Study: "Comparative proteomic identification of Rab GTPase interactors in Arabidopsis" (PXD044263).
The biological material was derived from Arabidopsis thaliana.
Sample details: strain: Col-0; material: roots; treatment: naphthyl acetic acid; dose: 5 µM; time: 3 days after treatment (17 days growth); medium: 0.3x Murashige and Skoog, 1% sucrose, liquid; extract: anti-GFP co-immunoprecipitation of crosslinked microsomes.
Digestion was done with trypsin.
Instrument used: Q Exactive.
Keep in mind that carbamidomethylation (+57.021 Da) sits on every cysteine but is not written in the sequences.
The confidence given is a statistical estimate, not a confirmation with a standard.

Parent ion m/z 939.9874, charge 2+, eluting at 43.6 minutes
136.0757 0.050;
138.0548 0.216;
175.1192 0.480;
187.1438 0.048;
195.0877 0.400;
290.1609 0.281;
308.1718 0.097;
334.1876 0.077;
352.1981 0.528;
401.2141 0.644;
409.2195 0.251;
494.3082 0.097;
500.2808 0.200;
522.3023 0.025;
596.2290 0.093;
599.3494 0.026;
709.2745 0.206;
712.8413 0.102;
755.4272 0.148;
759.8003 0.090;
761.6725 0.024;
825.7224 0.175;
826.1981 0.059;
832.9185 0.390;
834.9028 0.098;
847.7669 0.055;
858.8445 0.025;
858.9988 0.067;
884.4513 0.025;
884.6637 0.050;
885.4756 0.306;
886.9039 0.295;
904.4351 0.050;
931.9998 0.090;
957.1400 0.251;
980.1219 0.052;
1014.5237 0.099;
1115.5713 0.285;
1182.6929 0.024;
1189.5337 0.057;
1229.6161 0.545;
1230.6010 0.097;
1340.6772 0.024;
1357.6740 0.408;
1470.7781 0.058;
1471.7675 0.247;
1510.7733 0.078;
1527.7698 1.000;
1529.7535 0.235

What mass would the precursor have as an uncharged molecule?
A neutral mass of 1877.960 Da follows from (m/z − 1.00728) × 2.

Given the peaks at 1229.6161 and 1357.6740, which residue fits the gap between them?
gap=128.0579; residue=glutamine (Q); residue mass=128.0586

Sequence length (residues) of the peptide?
It has 17 residues.

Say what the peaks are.
175.1192 is y1 +R, 401.2141 is y3 +PE, 500.2808 is y4 +V, 599.3494 is y5 +V, 885.4756 is y8 +TAN, 1014.5237 is y9 +E, 1115.5713 is y10 +T, 1229.6161 is y11 +N, 1357.6740 is y12 +Q, 1527.7698 is y14 +GL, 832.9185 is y15++ +H, 352.1981 is b3 +TLH, 409.2195 is b4 +G, 522.3023 is b5 +L, 334.1876 is b3-H2O, 187.1438 is a2, 494.3082 is a5, 195.0877 is internal-HG, 308.1718 is internal-LHG

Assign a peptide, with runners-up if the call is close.
* TLHGLQNTETANVVPER | 99%

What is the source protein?
ATPase 3, plasma membrane-type (AHA3, P20431), residues 882 to 898 (other genes whose proteins hold it: 4).

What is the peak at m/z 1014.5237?
The peak at m/z 1014.5237 belongs to y9, i.e. the last 9 residues (ETANVVPER), charge 1+.